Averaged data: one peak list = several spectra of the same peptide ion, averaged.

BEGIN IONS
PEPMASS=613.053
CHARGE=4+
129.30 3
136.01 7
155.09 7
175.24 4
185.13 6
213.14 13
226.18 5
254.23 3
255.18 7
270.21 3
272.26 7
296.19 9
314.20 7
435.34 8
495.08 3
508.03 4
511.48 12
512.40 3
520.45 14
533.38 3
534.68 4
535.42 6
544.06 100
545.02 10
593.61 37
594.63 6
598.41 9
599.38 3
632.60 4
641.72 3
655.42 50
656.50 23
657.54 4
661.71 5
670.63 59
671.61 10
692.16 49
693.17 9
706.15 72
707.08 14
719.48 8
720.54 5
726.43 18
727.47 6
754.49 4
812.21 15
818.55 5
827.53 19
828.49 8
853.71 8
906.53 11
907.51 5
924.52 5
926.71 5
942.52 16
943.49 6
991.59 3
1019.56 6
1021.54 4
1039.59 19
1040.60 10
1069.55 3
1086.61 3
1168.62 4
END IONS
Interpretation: RPRPTEFSDVPGAPDTAGYYPR 0.99
PTMs: none
Theoretical neutral mass: 2448.1822 Da
Bond coverage: 12 of 21
Residues the ladder does not order: R1-D9, P11-G12
Ions assigned:
m/z 129.30: a1
m/z 175.24: y1
m/z 226.18: a2
m/z 272.26: y2
m/z 435.34: y3
m/z 520.45: y9^2+
m/z 544.06: b9^2+
m/z 593.61: b10^2+
m/z 598.41: y4
m/z 599.38: y4 isotope
m/z 655.42: y5
m/z 656.50: y5 isotope
m/z 670.63: b12^2+
m/z 706.15: b13^2+
m/z 719.48: b6-18
m/z 726.43: y6
m/z 727.47: y6 isotope
m/z 754.49: b14^2+
m/z 812.21: b15^2+
m/z 827.53: y7
m/z 828.49: y7 isotope
m/z 924.52: y8-18
m/z 926.71: b18^2+
m/z 942.52: y8
m/z 943.49: y8 isotope
m/z 1021.54: y9-18
m/z 1039.59: y9
m/z 1040.60: y9 isotope
m/z 1069.55: b9-17
m/z 1086.61: b9
m/z 1168.62: b10-17

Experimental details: Source species: Zea mays. These are HCD spectra. The fragment scans are low resolution (about ±0.5 m/z).